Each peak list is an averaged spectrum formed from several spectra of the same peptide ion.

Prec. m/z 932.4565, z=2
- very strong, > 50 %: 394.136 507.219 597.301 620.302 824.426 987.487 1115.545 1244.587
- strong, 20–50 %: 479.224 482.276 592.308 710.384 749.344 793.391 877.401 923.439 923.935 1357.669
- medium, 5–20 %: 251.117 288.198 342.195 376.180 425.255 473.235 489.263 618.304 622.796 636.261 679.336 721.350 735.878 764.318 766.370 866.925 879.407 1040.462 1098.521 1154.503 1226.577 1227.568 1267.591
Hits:
#1 MFDLIEQYNLN(+0.98)GHIR (0.99)
Modified residues: deamidation on N11
Chemical formula: C83H126N22O25S
Backbone bonds with an ion: 13 of 14
Protein: Sucrose synthase 2 (SUS1, P49036)
Position in protein: 632-646
Protein's organism: Zea mays
Identified fragments:
- y2, 288.198
- y3, 425.255
- y4, 482.276
- y5, 597.301
- y6, 710.384
- y7, 824.426
- y8, 987.487
- y9, 1115.545
- y10, 1244.587
- y10 2+, 622.796
- y11, 1357.669
- y11 2+, 679.336
- y12 2+, 735.878
- y13 2+, 793.391
- y14 2+, 866.925
- b3, 394.136
- b4, 507.219
- b5, 620.302
- b6, 749.344
- b7, 877.401
- b8, 1040.462
- b9, 1154.503
- b10, 1267.591
- y9-NH3, 1098.521
- y10-H2O, 1226.577
- y10-NH3, 1227.568
- a2, 251.117
- a4, 479.224
- a5, 592.308
- a6, 721.350
- parent-H2O 2+, 923.439
- parent-NH3 2+, 923.935
- int. DLI, 342.195
- int. FDL, 376.180
- int. FDLI, 489.263

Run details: organism=Zea mays. Fragmentation | CID.